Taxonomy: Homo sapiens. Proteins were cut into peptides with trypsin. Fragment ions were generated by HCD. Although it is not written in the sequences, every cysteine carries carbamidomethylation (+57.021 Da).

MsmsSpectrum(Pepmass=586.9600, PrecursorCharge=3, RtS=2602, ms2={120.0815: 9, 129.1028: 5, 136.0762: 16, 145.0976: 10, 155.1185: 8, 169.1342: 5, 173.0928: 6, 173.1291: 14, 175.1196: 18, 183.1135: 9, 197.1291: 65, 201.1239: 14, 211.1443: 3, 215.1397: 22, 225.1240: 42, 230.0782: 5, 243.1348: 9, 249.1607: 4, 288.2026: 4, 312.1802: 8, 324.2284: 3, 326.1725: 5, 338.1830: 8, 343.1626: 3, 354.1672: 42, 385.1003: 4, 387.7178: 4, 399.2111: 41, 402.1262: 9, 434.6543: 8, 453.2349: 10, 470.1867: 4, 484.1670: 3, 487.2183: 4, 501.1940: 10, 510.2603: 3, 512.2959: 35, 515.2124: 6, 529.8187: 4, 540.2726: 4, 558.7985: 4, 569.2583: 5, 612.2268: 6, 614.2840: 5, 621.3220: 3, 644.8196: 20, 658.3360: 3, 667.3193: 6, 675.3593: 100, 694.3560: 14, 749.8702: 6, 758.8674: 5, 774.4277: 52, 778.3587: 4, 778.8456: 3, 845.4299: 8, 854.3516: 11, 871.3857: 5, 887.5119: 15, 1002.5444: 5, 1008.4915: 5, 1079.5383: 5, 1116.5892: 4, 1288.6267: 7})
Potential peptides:
* (ac)-SLEVGDNDLVYISHR 99%
Calculated mass: 1757.8584 Da
Error: -0.1 ppm
Explained intensity: 70%
Precursor neutral mass: 1757.858 Da
Annotation:
- 675.3593: y5
- 774.4277: y6
- 225.1240: b2-H2O
- 354.1672: b3-H2O
- 399.2111: y3
- 512.2959: y4
- 215.1397: a2
- 644.8196: y11^2
- 175.1196: y1
- 136.0762: imm(Y)
- 887.5119: y7
- 201.1239: internal IS
- 173.1291: internal IS-CO
- 694.3560: y12^2
- 854.3516: b8-H2O
- 453.2349: b4-H2O
- 402.1262: internal GDND
- 243.1348: b2
- 183.1135: internal IS-H2O
- 312.1802: y2
- 338.1830: y5^2
- 1288.6267: y11
- 749.8702: y13-H2O^2
- 1002.5444: y8
- 230.0782: internal DN
- 558.7985: y9^2
- 387.7178: y6^2
- 1116.5892: y9
- 510.2603: b5-H2O
- 343.1626: internal NDL
- 658.3360: y5-NH3